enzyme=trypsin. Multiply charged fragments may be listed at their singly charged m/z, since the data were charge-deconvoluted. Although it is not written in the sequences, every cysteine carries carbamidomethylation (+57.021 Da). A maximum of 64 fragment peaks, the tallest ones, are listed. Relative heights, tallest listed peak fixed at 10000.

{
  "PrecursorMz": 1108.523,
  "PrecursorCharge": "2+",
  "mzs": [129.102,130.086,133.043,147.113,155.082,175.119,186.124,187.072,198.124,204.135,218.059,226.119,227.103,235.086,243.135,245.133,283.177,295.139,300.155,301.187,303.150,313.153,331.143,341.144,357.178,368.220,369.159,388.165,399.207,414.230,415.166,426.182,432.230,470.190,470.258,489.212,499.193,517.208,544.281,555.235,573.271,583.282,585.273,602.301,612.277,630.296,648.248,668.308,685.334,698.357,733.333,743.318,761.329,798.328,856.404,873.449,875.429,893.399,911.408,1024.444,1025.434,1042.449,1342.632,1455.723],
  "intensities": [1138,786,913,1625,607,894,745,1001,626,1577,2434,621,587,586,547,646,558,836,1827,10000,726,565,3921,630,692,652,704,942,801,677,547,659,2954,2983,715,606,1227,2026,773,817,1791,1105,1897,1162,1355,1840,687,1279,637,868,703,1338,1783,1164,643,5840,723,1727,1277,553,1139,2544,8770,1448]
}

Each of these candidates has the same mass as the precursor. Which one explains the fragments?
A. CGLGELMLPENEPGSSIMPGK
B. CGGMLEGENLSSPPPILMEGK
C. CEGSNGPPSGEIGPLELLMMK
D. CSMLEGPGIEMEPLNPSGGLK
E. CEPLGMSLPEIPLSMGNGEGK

CGLGELMLPENEPGSSIMPGK (A). Compare the matched b and y ions: 13 for A, 4 for B, 1 for C, 1 for D and 2 for E.

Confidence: secure, 99%
Marked peaks: 147.113 y1; 204.135 y2; 301.187 y3; 432.230 y4; 873.449 y9; 1342.632 y13; 1455.723 y14; 218.059 b2; 331.143 b3; 388.165 b4; 517.208 b5; 630.296 b6; 761.329 b7; 129.102 y1-H2O; 130.086 y1-NH3; 186.124 y2-H2O; 283.177 y3-H2O; 499.193 b5-H2O; 612.277 b6-H2O; 743.318 b7-H2O; 856.404 b8-H2O; 133.043 a1; 303.150 a3; 489.212 a5; 602.301 a6; 733.333 a7; 155.082 internal-PG; 187.072 internal-GE; 227.103 internal-PE; 243.135 internal-EL; 245.133 internal-LM; 300.155 internal-LGE; 341.144 internal-PEN; 357.178 internal-GLGE; 399.207 internal-IMPG; 470.190 internal-PENE; 573.271 internal-PGSSIM